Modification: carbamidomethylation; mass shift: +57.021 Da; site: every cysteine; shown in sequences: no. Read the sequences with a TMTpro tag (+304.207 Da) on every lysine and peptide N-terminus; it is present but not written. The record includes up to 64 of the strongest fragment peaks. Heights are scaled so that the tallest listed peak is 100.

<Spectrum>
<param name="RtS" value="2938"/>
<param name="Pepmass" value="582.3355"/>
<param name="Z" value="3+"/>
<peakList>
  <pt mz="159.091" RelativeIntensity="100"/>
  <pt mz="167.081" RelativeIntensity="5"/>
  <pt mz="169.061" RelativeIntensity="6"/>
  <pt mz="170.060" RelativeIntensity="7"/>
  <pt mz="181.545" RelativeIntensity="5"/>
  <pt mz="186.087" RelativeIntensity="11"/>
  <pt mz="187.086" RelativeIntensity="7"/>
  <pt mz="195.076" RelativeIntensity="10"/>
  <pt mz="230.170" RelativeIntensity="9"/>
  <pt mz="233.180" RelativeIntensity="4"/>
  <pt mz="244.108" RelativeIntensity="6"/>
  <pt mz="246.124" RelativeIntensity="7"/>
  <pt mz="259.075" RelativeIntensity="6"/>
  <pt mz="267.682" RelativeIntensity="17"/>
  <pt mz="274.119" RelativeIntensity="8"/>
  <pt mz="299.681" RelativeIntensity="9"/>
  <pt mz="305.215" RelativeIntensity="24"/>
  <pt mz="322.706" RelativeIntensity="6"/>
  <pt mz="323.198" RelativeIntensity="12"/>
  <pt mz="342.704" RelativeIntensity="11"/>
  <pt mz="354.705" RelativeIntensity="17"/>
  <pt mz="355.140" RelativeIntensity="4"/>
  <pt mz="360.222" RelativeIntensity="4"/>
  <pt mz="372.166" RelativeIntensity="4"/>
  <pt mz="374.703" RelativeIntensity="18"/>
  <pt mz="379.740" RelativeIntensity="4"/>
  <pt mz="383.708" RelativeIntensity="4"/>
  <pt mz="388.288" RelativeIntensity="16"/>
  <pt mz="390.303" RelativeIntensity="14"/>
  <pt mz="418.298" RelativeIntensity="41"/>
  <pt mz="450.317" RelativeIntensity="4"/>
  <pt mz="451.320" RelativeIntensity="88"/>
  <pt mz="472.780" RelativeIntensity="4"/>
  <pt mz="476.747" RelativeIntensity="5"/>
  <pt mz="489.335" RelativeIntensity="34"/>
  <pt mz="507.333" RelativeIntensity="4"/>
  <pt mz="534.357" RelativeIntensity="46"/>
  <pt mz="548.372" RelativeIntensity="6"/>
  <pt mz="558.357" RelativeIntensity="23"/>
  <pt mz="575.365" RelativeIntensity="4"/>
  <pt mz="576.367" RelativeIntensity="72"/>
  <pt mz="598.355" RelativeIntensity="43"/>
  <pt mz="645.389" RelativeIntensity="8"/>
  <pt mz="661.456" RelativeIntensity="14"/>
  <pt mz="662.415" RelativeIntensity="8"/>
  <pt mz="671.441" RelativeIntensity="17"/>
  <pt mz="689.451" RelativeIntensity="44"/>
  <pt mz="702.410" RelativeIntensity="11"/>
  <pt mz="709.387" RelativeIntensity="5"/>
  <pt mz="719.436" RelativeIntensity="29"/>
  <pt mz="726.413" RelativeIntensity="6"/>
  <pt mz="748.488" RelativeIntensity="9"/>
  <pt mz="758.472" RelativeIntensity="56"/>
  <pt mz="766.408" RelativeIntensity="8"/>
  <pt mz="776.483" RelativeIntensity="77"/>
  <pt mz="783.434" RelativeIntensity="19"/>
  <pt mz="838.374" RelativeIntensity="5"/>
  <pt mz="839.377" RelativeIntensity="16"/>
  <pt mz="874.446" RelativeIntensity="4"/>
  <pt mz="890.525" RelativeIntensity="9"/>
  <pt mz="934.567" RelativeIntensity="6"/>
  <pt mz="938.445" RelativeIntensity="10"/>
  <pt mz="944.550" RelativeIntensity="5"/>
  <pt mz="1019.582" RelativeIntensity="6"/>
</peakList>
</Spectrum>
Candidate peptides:
1. IASLSWGQM(ox)K (0.99)
Error: +0.5 ppm; Matched intensity: 78%; Backbone bonds with an ion: 9 of 9; Source protein: Mth938 domain-containing protein (Aamdc, Q8R0P4); Residues: 6-15; Taxon: Mus musculus
Marked peaks: 159.091 imm. W, 186.087 int(GQ), 244.108 int(WG), 246.124 int(SW-CO), 267.682 y2-CH4SO(2+), 274.119 int(SW), 299.681 y2(2+), 305.215 tag ion, 372.166 int(WGQ), 383.708 y4-NH3(2+), 390.303 a1, 418.298 b1, 451.320 y1, 476.747 y5-NH3(2+), 489.335 b2, 534.357 y2-CH4SO, 548.372 a3, 558.357 b3-H2O, 576.367 b3, 598.355 y2, 661.456 a4, 662.415 y3-CH4SO, 671.441 b4-H2O, 689.451 b4, 709.387 y3-NH3, 719.436 y4-CH4SO, 726.413 y3, 748.488 a5, 758.472 b5-H2O, 766.408 y4-NH3, 776.483 b5, 783.434 y4, 944.550 b6-H2O, 1019.582 b7

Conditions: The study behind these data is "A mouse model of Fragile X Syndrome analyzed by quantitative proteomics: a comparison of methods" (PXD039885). Organism of origin: Mus musculus. Recorded for this sample: material: cerebellum; tmt mix: wild type and Fmr1 knockout. Digest: trypsin. Instrument: Orbitrap Eclipse (fragmentation by HCD).